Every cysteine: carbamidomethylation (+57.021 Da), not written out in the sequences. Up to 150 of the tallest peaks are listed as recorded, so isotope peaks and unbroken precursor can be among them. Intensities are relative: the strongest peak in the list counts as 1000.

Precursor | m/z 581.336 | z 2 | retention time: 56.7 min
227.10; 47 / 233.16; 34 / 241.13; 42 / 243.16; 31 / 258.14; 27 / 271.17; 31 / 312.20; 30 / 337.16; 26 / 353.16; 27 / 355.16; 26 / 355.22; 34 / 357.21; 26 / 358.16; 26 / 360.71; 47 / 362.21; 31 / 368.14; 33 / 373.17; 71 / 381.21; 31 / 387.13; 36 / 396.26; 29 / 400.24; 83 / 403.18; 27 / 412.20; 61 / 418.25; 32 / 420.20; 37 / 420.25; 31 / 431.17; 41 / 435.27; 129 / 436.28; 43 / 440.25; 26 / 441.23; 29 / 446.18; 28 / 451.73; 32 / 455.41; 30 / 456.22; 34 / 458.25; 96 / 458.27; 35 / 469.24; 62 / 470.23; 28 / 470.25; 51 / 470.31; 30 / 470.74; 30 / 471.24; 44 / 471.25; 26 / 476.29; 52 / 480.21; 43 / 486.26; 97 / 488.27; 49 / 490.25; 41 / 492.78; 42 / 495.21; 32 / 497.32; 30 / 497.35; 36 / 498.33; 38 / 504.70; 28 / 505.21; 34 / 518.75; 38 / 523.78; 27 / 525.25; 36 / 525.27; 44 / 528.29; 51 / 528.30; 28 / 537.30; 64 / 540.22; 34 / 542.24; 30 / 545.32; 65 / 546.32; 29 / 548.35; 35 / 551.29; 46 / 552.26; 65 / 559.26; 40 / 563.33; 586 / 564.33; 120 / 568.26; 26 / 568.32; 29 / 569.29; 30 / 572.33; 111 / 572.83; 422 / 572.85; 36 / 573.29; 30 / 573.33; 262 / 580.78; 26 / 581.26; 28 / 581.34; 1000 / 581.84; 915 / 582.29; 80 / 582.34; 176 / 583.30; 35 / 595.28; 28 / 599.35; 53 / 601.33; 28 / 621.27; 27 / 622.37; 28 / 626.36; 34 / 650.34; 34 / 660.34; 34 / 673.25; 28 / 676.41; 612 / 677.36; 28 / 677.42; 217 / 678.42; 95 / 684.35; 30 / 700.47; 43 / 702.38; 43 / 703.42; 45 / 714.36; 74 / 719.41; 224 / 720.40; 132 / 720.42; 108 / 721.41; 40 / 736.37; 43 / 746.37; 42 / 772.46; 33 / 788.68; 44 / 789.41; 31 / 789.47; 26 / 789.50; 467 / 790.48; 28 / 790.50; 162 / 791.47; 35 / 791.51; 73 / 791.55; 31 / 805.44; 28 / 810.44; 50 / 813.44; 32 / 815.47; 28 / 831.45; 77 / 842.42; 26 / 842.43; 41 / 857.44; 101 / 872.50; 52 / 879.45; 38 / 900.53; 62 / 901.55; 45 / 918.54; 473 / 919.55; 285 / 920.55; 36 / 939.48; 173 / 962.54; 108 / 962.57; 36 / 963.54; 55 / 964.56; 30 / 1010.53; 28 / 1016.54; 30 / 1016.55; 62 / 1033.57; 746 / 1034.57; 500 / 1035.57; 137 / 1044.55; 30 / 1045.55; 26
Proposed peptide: KDELLQFLR [firm, 99%]
Formula: C53H88N14O15; Monoisotopic mass: 1160.6554 Da; Intensity explained: 63%; Bond coverage: 6 of 8; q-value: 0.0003; Neutral mass: 1160.657 Da
Peaks accounted for: 435.27 [y3], 563.33 [y4], 676.41 [y5], 789.50 [y6], 918.54 [y7], 1033.57 [y8], 373.17 [b3], 486.26 [b4], 599.35 [b5], 545.32 [y4-H2O], 772.46 [y6-NH3], 900.53 [y7-H2O], 1016.54 [y8-NH3], 227.10 [b2-NH3], 355.16 [b3-H2O], 469.24 [b4-NH3], 857.44 [b7-NH3], 572.33 [p-H2O++], 572.83 [p-NH3++], 581.34 [p++], 358.16 [int(DEL)], 471.25 [int(DELL)], 436.28 [y3 13C], 470.23 [b4-NH3 13C], 546.32 [y4-H2O 13C], 564.33 [y4 13C], 573.33 [p-NH3++ 13C], 581.84 [p++ 13C], 582.34 [p++ 13C2], 677.42 [y5 13C], 678.42 [y5 13C2], 790.50 [y6 13C], 791.51 [y6 13C2], 919.55 [y7 13C], 920.55 [y7 13C2], 1034.57 [y8 13C], 1035.57 [y8 13C2]

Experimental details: This sample is of Adineta vaga origin. Conditions of this sample: material: whole animal soluble protein extract. Protease used: trypsin. The instrument in this experiment was timsTOF Pro.